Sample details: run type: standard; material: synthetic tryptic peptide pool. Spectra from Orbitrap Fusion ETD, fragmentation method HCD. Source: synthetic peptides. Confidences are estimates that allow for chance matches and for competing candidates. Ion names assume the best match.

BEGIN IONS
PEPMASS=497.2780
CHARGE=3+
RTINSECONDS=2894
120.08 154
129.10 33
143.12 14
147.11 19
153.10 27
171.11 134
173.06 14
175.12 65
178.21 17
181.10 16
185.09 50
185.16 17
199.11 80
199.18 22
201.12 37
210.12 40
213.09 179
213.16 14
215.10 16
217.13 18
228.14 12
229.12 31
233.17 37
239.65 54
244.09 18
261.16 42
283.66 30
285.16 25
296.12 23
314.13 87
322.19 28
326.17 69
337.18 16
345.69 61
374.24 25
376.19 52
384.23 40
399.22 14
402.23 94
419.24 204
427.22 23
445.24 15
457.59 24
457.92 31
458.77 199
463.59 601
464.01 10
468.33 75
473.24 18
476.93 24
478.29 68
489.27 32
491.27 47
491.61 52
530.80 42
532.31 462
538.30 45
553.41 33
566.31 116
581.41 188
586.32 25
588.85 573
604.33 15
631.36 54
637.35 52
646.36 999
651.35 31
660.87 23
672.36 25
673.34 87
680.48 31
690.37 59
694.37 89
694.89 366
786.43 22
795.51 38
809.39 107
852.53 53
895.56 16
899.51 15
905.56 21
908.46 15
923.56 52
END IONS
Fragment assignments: F immonium at 120.08 | a2 at 171.11 | y1 at 175.12 | b2-H2O at 181.10 | PD-CO internal at 185.09 | b2 at 199.11 | DL-CO internal at 201.12 | PD internal at 213.09 | DL internal at 229.12 | LF-CO internal at 233.17 | y3 2+ at 239.65 | LF internal at 261.16 | b3-H2O at 296.12 | b3 at 314.13 | y2 at 322.19 | PDL internal at 326.17 | y5-NH3 2+ at 337.18 | y5 2+ at 345.69 | LFL internal at 374.24 | DLF internal at 376.19 | y6 2+ at 402.23 | y7 2+ at 458.77 | y11 3+ at 463.59 | PDLF internal at 473.24 | y3 at 478.29 | DLFL internal at 489.27 | precursor-H2O 3+ at 491.27 | precursor-H2O 3+ isotope at 491.61 | y8 2+ at 532.31 | PDLFL internal at 586.32 | y9 2+ at 588.85 | y10 2+ at 646.36 | y5-H2O at 672.36 | y5-NH3 at 673.34 | y5 at 690.37 | y11 2+ at 694.89 | y6-NH3 at 786.43 | y7-NH3 at 899.51
Likeliest peptide: TPDLFLLPDRFR [secure]
PTMs: none
Chemical formula: C70H108N18O18
Theoretical neutral mass: 1488.8089 Da
Explained intensity: 73%
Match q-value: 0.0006
Specificity: one end was not made by the enzyme
Residues the ladder does not order: P8-D9